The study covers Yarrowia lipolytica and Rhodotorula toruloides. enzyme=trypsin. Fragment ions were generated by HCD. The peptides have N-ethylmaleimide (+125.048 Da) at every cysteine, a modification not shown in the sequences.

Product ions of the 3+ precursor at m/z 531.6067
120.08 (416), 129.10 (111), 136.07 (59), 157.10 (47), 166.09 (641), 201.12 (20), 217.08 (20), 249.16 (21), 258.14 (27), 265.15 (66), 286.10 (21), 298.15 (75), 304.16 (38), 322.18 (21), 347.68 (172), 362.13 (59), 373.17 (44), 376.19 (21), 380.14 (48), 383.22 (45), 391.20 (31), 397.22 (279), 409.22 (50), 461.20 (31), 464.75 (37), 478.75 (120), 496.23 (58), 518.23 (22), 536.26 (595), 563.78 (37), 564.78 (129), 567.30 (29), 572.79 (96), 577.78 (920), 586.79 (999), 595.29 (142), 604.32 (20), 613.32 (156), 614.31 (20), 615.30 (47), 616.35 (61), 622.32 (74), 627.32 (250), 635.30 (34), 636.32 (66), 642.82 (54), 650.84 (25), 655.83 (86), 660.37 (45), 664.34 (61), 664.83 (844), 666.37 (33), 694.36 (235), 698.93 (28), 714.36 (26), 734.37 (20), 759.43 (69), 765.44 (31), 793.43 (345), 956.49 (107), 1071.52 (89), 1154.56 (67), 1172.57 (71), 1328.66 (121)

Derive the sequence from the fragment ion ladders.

The neutral mass calculated from the precursor m/z 531.6067 and charge 3+ is 1591.798 Da.

y series, C-terminal residue first, counted from water plus a proton (19.018):
y1 166.09: +147.07 = F
y2 265.15: +99.06 = V
y3 322.18: +57.03 = G
From the final y ion to the full peptide (MH+): 1270.63 = a gap of unknown composition

b series (read from the N-terminus; start 1.007, a proton):
b? 496.23: +495.22 = a gap of unknown composition
b? 595.29: +99.06 = V
b? 694.36: +99.07 = V
b? 793.43: +99.07 = V
b? 956.49: +163.06 = Y
b? 1071.52: +115.03 = D
b? 1172.57: +101.05 = T
b? 1328.66: +156.09 = a gap that fits R, or G + V (order open)
Gap from the last b ion to MH+ - H2O: 246.13 = a gap that fits F + V (order open)

Joining the ladders at b 1172.57 and y 322.18: 99.06 = V

That gives [495.22 Da]VVVYDTVGVF; these steps do not settle the rest.

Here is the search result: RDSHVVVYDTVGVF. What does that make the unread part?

- RDSH: calculated 495.219, observed 495.22
Its calculated mass is 1591.799 Da, and the precursor gives 1591.798.

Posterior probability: 0.99
Fragment matches:
166.09 y1
265.15 y2
322.18 y3
496.23 b4
595.29 b5
298.15 b5(2+)
694.36 b6
347.68 b6(2+)
793.43 b7
397.22 b7(2+)
956.49 b8
478.75 b8(2+)
1071.52 b9
536.26 b9(2+)
1172.57 b10
586.79 b10(2+)
636.32 b11(2+)
1328.66 b12
664.83 b12(2+)
714.36 b13(2+)
304.16 y3-H2O
1154.56 b10-H2O
577.78 b10-H2O(2+)
627.32 b11-H2O(2+)
655.83 b12-H2O(2+)
567.30 a5
666.37 a6
765.44 a7
129.10 int(VG-CO)
157.10 int(VG)
201.12 int(TV)
217.08 int(DT)
258.14 int(TVG)
362.13 int(YDT-H2O)
373.17 int(DTVG)
380.14 int(YDT)
120.08 immonium F
136.07 immonium Y